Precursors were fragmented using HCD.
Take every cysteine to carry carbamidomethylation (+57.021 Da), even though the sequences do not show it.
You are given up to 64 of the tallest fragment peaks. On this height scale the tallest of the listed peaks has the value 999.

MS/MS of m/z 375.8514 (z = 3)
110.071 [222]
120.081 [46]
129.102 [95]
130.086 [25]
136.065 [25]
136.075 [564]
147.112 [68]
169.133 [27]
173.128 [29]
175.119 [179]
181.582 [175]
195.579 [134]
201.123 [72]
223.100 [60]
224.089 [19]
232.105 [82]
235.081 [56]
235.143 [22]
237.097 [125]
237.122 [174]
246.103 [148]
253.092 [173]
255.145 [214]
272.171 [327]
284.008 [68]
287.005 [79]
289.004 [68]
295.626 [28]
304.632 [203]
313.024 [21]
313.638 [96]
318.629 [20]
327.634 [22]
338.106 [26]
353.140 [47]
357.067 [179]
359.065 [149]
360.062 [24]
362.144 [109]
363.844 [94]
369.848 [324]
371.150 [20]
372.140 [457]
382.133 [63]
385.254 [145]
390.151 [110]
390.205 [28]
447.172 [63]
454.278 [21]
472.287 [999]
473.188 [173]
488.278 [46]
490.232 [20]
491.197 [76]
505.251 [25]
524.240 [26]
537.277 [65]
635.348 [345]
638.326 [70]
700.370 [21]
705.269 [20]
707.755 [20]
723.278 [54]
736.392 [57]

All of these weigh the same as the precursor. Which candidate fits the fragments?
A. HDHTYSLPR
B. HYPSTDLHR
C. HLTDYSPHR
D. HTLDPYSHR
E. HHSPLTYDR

A = HDHTYSLPR. How many b and y ions match? 13 for A, 1 for B, 1 for C, 1 for D and 2 for E.

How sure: 0.99
Marked peaks: 175.12 [y1 +R], 272.17 [y2 +P], 385.25 [y3 +L], 472.29 [y4 +S], 635.35 [y5 +Y], 736.39 [y6 +T], 253.09 [b2 +HD], 390.15 [b3 +H], 195.58 [b3^2], 491.20 [b4 +T], 246.10 [b4^2], 327.63 [b5^2 +Y], 371.15 [b6^2 +S], 255.15 [y2-NH3], 454.28 [y4-H2O], 235.08 [b2-H2O], 372.14 [b3-H2O], 473.19 [b4-H2O], 237.10 [b4-H2O^2], 318.63 [b5-H2O^2], 723.28 [b6-H2O], 362.14 [b6-H2O^2], 369.85 [precursor-H2O^3], 173.13 [internal-SL-CO], 201.12 [internal-SL], 110.07 [immonium H], 136.08 [immonium Y]